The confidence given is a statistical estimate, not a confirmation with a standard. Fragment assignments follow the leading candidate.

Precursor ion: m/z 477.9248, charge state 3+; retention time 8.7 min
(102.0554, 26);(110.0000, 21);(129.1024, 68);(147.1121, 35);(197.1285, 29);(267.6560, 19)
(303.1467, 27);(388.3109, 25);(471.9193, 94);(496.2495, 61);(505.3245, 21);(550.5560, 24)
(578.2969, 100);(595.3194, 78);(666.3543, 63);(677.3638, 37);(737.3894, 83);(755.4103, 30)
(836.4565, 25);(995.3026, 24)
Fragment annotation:
  147.1121 y(1)+
  578.2969 y(4)+
  677.3638 y(5)+
  595.3194 y(10)++
  755.4103 b(7)+
  129.1024 y(1)-H2O+
  496.2495 b(4)-H2O+
  666.3543 b(6)-H2O+
  737.3894 b(7)-H2O+
  836.4565 b(8)-H2O+
  102.0554 a(1)+
  471.9193 p-H2O+++
  303.1467 int. C[Propionamide]K
Proposed sequence: EIDRIGAVC[Propionamide]KEK (very low, 35%)
Measured neutral mass: 1430.753 Da

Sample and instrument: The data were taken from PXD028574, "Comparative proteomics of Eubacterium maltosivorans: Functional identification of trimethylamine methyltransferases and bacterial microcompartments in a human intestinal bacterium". This sample is of Eubacterium maltosivorans origin. Digested with trypsin. Setup: Orbitrap Exploris 480, HCD.